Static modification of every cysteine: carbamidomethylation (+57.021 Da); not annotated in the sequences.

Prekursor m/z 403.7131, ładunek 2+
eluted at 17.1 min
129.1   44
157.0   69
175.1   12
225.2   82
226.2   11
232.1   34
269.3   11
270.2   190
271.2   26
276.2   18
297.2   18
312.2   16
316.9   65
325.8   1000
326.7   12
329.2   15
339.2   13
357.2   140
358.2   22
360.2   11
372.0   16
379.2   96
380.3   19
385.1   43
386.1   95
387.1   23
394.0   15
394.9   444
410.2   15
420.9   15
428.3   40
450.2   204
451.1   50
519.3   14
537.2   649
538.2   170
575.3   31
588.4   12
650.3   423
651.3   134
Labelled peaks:
m/z 325.8: y_6++
m/z 537.2: y_5
m/z 394.9: parent-H2O++
m/z 650.3: y_6
m/z 450.2: y_4
m/z 270.2: b_3
m/z 538.2: y_5 iso1
m/z 357.2: b_4
m/z 651.3: y_6 iso1
m/z 379.2: y_3
m/z 157.0: b_2
m/z 451.1: y_4 iso1
m/z 129.1: a_2
m/z 428.3: b_5
m/z 232.1: y_2
m/z 575.3: b_6
m/z 358.2: b_4 iso1
m/z 380.3: y_3 iso1
m/z 175.1: y_1
Candidate: GVLSAM[Oxidation]GR, secure, 99%
Mods: oxidation on M6; Chemical formula: C32H59N11O11S; Calculated monoisotopic mass: 805.4116 Da; Intensity explained: 87%; Cleavages seen: 6 of 7; Protein's organism: Chlamydomonas reinhardtii; Precursor neutral mass: 805.412 Da; Stretches of unproven order: G1-V2

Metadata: Sampled organism(s): Chlamydomonas reinhardtii. For digestion, trypsin was used. Fragmentation type: CID. Fragment tolerance: 0.5 m/z.